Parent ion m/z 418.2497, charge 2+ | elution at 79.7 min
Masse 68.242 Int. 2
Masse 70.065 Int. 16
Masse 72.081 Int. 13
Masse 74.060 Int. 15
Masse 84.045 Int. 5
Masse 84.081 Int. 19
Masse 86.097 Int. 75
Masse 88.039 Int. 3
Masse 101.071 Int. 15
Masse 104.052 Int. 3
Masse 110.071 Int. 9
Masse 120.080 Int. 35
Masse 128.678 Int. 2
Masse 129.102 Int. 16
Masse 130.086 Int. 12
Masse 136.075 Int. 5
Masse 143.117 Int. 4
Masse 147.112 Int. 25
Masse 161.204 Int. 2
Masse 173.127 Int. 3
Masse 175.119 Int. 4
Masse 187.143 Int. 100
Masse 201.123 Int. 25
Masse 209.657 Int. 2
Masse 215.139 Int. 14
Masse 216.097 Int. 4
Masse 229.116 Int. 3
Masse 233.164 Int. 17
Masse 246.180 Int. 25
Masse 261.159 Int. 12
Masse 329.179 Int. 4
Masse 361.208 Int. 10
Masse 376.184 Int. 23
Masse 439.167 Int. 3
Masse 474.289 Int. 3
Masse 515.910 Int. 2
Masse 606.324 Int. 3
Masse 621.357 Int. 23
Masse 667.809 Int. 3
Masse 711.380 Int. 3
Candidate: TLFIDVK
Match probability: 0.98
Mods: none | Formula: C40H66N8O11 | Theoretical neutral mass: 834.4851 Da | Precursor error: -0.3 ppm | Share of listed intensity explained: 83%
Identified fragments:
imm V: 72.081
a1: 74.060
imm K-NH3: 84.081
imm L/I: 86.097
imm D: 88.039
imm F: 120.080
y1-H2O: 129.102
y1-NH3: 130.086
y1: 147.112
a2: 187.143
int ID-CO: 201.123
b2: 215.139
int ID: 229.116
int LF-CO: 233.164
y2: 246.180
int LF: 261.159
y3: 361.208
int FID: 376.184
y4: 474.289
y5: 621.357

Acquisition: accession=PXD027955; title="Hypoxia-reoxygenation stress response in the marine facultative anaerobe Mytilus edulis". Species: Mytilus edulis. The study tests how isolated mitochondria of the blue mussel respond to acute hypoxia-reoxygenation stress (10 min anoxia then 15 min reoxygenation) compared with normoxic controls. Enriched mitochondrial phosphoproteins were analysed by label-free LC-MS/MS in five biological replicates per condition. Sample details: material: digestive gland mitochondria; extract: phosphoprotein enrichment; treatment: normoxic control. The enzyme used for digestion was trypsin. Measurements were performed with Q Exactive as the instrument.